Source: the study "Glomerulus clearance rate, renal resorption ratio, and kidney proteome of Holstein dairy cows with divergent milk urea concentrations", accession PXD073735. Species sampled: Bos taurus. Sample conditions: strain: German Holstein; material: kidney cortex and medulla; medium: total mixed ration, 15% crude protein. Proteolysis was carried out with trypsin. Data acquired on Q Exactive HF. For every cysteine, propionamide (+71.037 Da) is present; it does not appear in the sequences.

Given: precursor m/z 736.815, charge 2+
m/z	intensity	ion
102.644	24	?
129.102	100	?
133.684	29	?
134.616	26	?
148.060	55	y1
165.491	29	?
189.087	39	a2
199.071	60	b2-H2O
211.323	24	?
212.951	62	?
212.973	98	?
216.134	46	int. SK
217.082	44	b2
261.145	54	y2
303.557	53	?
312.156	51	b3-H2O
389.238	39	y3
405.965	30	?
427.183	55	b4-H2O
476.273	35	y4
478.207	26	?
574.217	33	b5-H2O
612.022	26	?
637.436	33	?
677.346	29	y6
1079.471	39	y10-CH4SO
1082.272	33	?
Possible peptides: {"ESIDM[Oxidation]GM[Oxidation]NSSKIE": "secure"}
Calculated mass: 1471.6171 Da | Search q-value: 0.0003 | Protein: Adrenodoxin, mitochondrial (FDX1, P00257) | Organism: Bos taurus | Measured neutral mass: 1471.615 Da | Residues the ladder does not order: E1-S2, I3-M7, N8-S9